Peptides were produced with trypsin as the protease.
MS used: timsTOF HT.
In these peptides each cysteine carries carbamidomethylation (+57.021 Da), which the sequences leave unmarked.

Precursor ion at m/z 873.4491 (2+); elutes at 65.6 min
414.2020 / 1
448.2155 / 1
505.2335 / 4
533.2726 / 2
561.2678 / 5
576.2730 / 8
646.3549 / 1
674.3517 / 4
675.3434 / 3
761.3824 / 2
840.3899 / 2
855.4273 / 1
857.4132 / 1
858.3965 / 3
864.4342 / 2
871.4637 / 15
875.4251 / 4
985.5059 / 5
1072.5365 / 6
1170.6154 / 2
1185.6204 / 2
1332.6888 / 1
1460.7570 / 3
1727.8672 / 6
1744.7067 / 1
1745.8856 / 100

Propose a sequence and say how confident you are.
LGDQFLSNPVVAGGESR
Probability: 0.99

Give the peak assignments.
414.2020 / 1 b4
448.2155 / 1 y4
505.2335 / 4 y5
533.2726 / 2 a5
561.2678 / 5 b5
576.2730 / 8 y6
646.3549 / 1 a6
674.3517 / 4 b6
675.3434 / 3 y7
761.3824 / 2 b7
840.3899 / 2 unknown
855.4273 / 1 unknown
857.4132 / 1 b8-H2O
858.3965 / 3 b8-NH3
864.4342 / 2 parent-H2O²⁺
871.4637 / 15 y9
875.4251 / 4 b8
985.5059 / 5 y10
1072.5365 / 6 y11
1170.6154 / 2 b11
1185.6204 / 2 y12
1332.6888 / 1 y13
1460.7570 / 3 y14
1727.8672 / 6 unknown
1744.7067 / 1 unknown
1745.8856 / 100 parent

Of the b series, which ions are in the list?
b4, b5, b6, b7, b8 and b11.

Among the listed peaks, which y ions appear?
y4, y5, y6, y7, y9, y10, y11, y12, y13 and y14.

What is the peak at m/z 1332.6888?
You are looking at y13 at m/z 1332.6888, which corresponds to the last 13 residues (FLSNPVVAGGESR), charge 1+.